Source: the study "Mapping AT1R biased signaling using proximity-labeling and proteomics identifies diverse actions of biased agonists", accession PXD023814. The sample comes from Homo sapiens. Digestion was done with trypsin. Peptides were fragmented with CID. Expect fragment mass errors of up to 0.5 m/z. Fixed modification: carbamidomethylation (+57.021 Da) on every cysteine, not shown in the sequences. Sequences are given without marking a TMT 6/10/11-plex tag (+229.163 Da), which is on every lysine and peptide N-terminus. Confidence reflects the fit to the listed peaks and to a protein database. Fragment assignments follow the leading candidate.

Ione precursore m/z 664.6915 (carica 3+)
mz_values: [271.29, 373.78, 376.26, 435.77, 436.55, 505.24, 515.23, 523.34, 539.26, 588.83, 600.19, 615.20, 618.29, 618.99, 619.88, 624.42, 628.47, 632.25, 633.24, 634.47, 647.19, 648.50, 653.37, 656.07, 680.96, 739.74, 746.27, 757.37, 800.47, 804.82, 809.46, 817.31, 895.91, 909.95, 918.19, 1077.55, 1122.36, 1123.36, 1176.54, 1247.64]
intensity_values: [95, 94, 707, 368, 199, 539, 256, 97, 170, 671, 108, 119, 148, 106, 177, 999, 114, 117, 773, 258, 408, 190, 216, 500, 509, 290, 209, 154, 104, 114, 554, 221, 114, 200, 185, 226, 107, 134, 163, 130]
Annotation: 435.77 = y7^2 | 618.29 = y10^2 +SYD | 739.74 = y12^2 +IE | 515.23 = b3 +GLD | 628.47 = b4 +I | 757.37 = b5 +E | 1122.36 = b8 +SYD | 804.82 = b12^2 | 909.95 = b14^2 +PL | 523.34 = y4-H2O | 271.29 = y4^2 or y2-NH3
Proposed peptide: GLDIESYDSLERPLR [fairly confident]
Formula: C84[13C]4H143N22[15N]O29 | Precursor error: +0.0 ppm | Explained intensity: 18% | Bonds covered: 6 of 14 | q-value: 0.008 | Residues the ladder does not order: G1-D3, S6-D8, S9-R12, P13-L14